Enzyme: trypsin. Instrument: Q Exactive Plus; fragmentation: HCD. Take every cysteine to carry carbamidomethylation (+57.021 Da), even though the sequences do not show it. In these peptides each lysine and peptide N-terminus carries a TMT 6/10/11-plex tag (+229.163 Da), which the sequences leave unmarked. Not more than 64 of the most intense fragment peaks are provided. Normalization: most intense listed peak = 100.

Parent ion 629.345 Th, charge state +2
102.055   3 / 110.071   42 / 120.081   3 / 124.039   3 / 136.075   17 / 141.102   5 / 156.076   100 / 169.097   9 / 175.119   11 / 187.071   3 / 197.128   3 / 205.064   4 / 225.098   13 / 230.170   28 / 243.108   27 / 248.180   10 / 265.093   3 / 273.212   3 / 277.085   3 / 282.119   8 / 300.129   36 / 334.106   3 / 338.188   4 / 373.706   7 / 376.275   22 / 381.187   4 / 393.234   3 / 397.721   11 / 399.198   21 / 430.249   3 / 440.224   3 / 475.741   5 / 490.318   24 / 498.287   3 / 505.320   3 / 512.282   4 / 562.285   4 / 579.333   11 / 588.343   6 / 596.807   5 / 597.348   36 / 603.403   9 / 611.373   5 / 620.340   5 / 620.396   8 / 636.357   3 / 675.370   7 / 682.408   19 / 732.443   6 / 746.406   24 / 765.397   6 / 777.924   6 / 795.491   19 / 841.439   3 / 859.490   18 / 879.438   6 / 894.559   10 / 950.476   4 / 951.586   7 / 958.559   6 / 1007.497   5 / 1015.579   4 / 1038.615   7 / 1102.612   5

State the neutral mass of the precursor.
The calculation (m/z − 1.00728) × 2 returns 1256.675 Da.

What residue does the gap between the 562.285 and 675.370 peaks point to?
The two peaks differ by 113.085; this matches leucine or isoleucine (L/I), residue mass 113.084.

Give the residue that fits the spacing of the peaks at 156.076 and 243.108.
The difference is 87.032, which corresponds to serine (S), residue mass 87.032.

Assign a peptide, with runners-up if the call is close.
{"M[Oxidation]ANLAIVGSH": "high, 99%"}

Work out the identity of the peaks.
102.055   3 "n/a" / 110.071   42 "imm(H)" / 120.081   3 "n/a" / 124.039   3 "n/a" / 136.075   17 "n/a" / 141.102   5 "n/a" / 156.076   100 "y1" / 169.097   9 "n/a" / 175.119   11 "n/a" / 187.071   3 "n/a" / 197.128   3 "n/a" / 205.064   4 "n/a" / 225.098   13 "y2-H2O" / 230.170   28 "cleaved tag" / 243.108   27 "y2" / 248.180   10 "n/a" / 265.093   3 "n/a" / 273.212   3 "n/a" / 277.085   3 "n/a" / 282.119   8 "y3-H2O" / 300.129   36 "y3" / 334.106   3 "n/a" / 338.188   4 "n/a" / 373.706   7 "n/a" / 376.275   22 "n/a" / 381.187   4 "y4-H2O" / 393.234   3 "n/a" / 397.721   11 "n/a" / 399.198   21 "y4" / 430.249   3 "n/a" / 440.224   3 "n/a" / 475.741   5 "n/a" / 490.318   24 "n/a" / 498.287   3 "b3-CH4SO" / 505.320   3 "n/a" / 512.282   4 "y5" / 562.285   4 "b3" / 579.333   11 "n/a" / 588.343   6 "n/a" / 596.807   5 "n/a" / 597.348   36 "precursor-CH4SO++" / 603.403   9 "n/a" / 611.373   5 "b4-CH4SO" / 620.340   5 "precursor-H2O++" / 620.396   8 "n/a" / 636.357   3 "n/a" / 675.370   7 "b4" / 682.408   19 "b5-CH4SO" / 732.443   6 "n/a" / 746.406   24 "b5" / 765.397   6 "n/a" / 777.924   6 "n/a" / 795.491   19 "b6-CH4SO" / 841.439   3 "n/a" / 859.490   18 "b6" / 879.438   6 "n/a" / 894.559   10 "b7-CH4SO" / 950.476   4 "n/a" / 951.586   7 "b8-CH4SO" / 958.559   6 "b7" / 1007.497   5 "n/a" / 1015.579   4 "b8" / 1038.615   7 "b9-CH4SO" / 1102.612   5 "b9"

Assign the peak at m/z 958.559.
The ion b7 accounts for m/z 958.559: the first 7 residues (MANLAIV), charge 1+.

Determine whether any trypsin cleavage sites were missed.
Missed sites: 0.

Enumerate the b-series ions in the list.
b3, b4, b5, b6, b7, b8 and b9.

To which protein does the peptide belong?
Alpha-1,4 glucan phosphorylase (DQK91_00720, A0A6P1ZKK9), residues 452 to 461.